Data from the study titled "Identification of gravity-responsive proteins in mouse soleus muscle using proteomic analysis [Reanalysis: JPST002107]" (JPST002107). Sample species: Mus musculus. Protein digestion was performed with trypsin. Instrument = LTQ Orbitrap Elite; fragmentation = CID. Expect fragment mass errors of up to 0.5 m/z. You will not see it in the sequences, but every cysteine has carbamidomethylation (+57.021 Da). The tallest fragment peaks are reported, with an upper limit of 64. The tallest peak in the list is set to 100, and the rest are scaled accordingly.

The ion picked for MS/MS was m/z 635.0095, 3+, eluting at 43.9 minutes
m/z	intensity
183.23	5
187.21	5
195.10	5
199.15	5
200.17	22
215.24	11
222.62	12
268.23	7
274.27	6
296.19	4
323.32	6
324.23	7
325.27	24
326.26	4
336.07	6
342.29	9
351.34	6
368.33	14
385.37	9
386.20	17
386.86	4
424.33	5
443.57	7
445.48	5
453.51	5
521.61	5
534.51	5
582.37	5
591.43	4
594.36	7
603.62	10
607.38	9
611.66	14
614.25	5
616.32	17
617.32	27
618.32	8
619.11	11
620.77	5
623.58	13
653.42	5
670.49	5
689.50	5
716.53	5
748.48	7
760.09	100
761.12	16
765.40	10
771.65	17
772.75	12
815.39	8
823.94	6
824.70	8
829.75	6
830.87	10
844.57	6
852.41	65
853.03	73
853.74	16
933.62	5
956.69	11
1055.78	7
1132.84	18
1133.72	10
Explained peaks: 183.23 is b2-NH3, 200.17 is b2, 323.32 is b6++, 368.33 is b4-NH3, 385.37 is b4, 611.66 is y16+++, 617.32 is b12++, 670.49 is y5, 716.53 is b7, 760.09 is y13++, 771.65 is y6, 829.75 is b8, 852.41 is y15++, 956.69 is y8-NH3, 1132.84 is b11, 1133.72 is b11 M+1
Rank 1: AKGQPYAITSDTPELRR (0.99)
Modifications: none
Calculated mass: 1901.9959 Da
Matched intensity: 43%
Cleavages seen: 8 of 16
Order not fixed by the main ion series: G3-Q4, P5-Y6, T9-D11, P13-R17